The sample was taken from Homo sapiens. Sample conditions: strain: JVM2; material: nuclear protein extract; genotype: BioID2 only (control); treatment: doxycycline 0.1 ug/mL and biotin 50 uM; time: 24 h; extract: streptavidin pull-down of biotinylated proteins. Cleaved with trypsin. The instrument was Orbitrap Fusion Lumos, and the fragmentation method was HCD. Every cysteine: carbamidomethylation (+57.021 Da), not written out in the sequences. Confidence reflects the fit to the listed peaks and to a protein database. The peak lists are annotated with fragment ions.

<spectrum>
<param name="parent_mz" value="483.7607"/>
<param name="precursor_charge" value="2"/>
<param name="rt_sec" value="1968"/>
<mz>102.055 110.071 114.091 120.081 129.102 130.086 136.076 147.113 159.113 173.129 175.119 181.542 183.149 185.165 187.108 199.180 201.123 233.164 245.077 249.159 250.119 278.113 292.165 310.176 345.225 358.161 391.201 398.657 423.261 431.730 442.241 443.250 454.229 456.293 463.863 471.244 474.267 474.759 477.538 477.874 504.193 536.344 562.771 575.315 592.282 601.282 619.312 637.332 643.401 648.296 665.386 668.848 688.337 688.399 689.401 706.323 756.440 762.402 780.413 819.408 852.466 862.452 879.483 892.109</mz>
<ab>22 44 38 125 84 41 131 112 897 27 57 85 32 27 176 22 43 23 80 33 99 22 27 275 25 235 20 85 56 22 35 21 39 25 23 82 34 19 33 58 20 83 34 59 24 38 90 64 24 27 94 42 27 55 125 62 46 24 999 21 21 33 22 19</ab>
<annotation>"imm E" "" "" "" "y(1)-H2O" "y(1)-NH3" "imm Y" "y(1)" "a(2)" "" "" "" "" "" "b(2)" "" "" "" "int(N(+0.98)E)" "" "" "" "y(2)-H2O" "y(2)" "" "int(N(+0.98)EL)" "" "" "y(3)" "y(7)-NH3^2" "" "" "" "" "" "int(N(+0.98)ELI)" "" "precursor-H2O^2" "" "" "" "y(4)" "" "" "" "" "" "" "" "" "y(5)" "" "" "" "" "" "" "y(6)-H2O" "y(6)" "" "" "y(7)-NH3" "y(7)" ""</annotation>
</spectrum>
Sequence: SVN(+0.98)ELIYK [near certain, 99%]
Modifications: deamidation on N3 | Elemental formula: C44H71N9O15 | Theoretical neutral mass: 965.5070 Da | Error: -0.1 ppm | Bonds covered: 7 of 7 | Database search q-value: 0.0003 | Neutral mass: 965.507 Da | Residues whose order the peaks leave open: none